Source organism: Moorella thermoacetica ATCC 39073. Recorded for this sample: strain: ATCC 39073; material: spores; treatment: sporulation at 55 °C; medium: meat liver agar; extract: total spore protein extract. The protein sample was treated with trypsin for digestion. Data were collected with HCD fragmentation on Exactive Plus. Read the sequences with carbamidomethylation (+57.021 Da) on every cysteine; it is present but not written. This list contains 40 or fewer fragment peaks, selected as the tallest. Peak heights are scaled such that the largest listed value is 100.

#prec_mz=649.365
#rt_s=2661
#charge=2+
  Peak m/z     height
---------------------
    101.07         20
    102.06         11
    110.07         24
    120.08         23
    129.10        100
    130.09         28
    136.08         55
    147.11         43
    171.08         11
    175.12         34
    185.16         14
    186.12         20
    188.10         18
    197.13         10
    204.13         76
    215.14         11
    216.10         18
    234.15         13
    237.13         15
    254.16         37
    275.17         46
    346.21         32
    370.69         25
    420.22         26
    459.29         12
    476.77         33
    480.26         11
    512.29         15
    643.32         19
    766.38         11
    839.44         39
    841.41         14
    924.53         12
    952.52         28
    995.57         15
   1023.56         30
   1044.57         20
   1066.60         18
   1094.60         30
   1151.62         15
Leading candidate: PRPEYPVLAAGK
Confidence: 0.99
Modified residues: none | Elemental formula: C60H96N16O16 | Theoretical neutral mass: 1296.7190 Da | Matched intensity: 78% | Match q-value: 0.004 | Measured neutral mass: 1296.715 Da | Termini: one end was not made by the enzyme | Residues the ladder does not order: P1-R2, P3-E4
Labelled peaks:
  129.10 y1-H2O
  204.13 y2
  136.08 imm Y
  275.17 y3
  147.11 y1
  839.44 b7
  254.16 b2
  476.77 b8++
  346.21 y4
  1094.60 b10
  1023.56 b9
  952.52 b8
  130.09 y1-NH3
  420.22 b7++
  370.69 b6++
  1044.57 y10
  186.12 y2-H2O
  643.32 b5
  1066.60 a10
  1151.62 b11
  512.29 b9++
  995.57 a9
  459.29 y5
  924.53 a8
  102.06 imm E
  480.26 b4
  197.13 int PV